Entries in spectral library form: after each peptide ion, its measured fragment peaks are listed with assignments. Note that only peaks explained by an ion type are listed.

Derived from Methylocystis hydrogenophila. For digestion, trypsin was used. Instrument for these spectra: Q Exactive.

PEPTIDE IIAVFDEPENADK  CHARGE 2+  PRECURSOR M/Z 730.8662
<peaks>
120.08 : 36 [F immonium]
129.10 : 4 [y1-H2O]
143.12 : 15 [internal AV-CO]
147.11 : 4 [y1]
171.11 : 9 [internal AV]
185.13 : 8 [internal IA]
199.18 : 100 [a2]
227.18 : 82 [b2]
262.14 : 4 [y2]
263.10 : 5 [internal FD]
284.20 : 8 [internal IAV]
298.21 : 77 [b3]
318.18 : 4 [internal AVF]
333.18 : 3 [y3]
341.15 : 5 [internal PEN]
369.29 : 12 [a4]
397.28 : 10 [b4]
412.18 : 3 [internal PENA]
431.27 : 4 [internal IAVF]
447.22 : 11 [y4]
527.21 : 9 [internal PENAD]
532.73 : 3 [y9(2+)]
655.30 : 3 [y6-H2O]
656.29 : 7 [y6-NH3]
673.32 : 55 [y6]
784.34 : 10 [y7-H2O]
802.36 : 20 [y7]
917.39 : 32 [y8]
1064.45 : 71 [y9]
1163.52 : 25 [y10]
1234.56 : 60 [y11]
</peaks>
How sure: confident

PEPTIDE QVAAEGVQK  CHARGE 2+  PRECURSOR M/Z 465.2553
<peaks>
72.08 : 25 [V immonium]
84.05 : 22 [E-H2O immonium]
84.08 : 26 [K-NH3 immonium]
101.07 : 26 [a1]
115.09 : 14 [internal AA-CO]
129.10 : 38 [y1-H2O]
130.09 : 18 [y1-NH3]
143.08 : 21 [internal AA]
147.11 : 29 [y1]
200.14 : 61 [a2]
210.12 : 23 [b2-H2O]
211.11 : 11 [b2-NH3]
228.13 : 18 [b2]
257.16 : 12 [y2-H2O]
258.14 : 24 [y2-NH3]
275.17 : 23 [y2]
282.14 : 30 [b3-NH3]
431.26 : 41 [y4]
456.25 : 100 [precursor-H2O(2+)]
538.26 : 18 [b6-H2O]
560.30 : 34 [y5]
631.34 : 32 [y6]
637.33 : 17 [b7-H2O]
702.38 : 74 [y7]
</peaks>
How sure: confident